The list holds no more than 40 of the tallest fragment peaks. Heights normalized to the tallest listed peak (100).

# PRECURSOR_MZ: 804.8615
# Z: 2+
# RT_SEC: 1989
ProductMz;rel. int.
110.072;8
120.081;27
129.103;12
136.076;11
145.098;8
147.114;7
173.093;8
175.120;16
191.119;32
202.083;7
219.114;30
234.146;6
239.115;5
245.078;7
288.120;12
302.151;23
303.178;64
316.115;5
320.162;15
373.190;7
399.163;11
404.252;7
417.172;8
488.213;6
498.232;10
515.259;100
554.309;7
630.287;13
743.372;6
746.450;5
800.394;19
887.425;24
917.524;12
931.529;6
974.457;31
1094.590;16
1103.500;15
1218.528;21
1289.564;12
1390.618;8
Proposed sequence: AFTADESSGLDPDQR [secure, 99%]
Modifications: none | Matched intensity: 80% | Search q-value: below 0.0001 | Order not shown by the fragments: A1-F2, P12-D13
Explained peaks: 120.08 = immonium F, 145.10 = internal-TA-28, 173.09 = internal-TA, 175.12 = y1, 191.12 = a2, 219.11 = b2, 245.08 = internal-DE, 288.12 = internal-TAD, 302.15 = b3-18, 303.18 = y2, 316.12 = internal-ADE, 320.16 = b3, 373.19 = b4-18, 488.21 = b5-18, 498.23 = y4-17, 515.26 = y4, 630.29 = y5, 743.37 = y6, 800.39 = y7, 887.43 = y8, 974.46 = y9, 1103.50 = y10, 1218.53 = y11, 1289.56 = y12, 1390.62 = y13

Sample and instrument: Digestion enzyme: trypsin. Fragmentation type: HCD.